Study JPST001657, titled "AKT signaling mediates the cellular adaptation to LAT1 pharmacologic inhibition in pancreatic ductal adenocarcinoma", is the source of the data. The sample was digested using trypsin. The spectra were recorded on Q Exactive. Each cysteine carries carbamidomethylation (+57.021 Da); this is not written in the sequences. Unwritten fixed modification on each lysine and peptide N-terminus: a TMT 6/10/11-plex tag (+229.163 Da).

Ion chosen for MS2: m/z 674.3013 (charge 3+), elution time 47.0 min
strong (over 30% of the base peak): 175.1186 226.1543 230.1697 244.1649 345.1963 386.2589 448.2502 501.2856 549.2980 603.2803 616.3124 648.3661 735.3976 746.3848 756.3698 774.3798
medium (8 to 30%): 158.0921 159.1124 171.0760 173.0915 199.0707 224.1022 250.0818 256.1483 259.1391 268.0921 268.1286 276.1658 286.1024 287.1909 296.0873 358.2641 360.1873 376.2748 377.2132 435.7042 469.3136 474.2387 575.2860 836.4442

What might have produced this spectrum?
1. GVDDGTES(+79.97)DTSVTATTR	95%

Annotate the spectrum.
158.0921 is y1-NH3; 173.0915 is int. TA; 175.1186 is y1; 230.1697 is whole tag; 259.1391 is y2-NH3; 276.1658 is y2; 287.1909 is b1; 358.2641 is a2; 360.1873 is y3-NH3; 377.2132 is y3; 386.2589 is b2; 448.2502 is y4; 501.2856 is b3; 549.2980 is y5; 616.3124 is b4; 648.3661 is y6; 735.3976 is y7; 746.3848 is a6; 756.3698 is b6-H2O; 774.3798 is b6; 836.4442 is y8

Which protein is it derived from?
Histone-lysine N-methyltransferase 2A (KMT2A, Q03164), residues 2719 to 2735.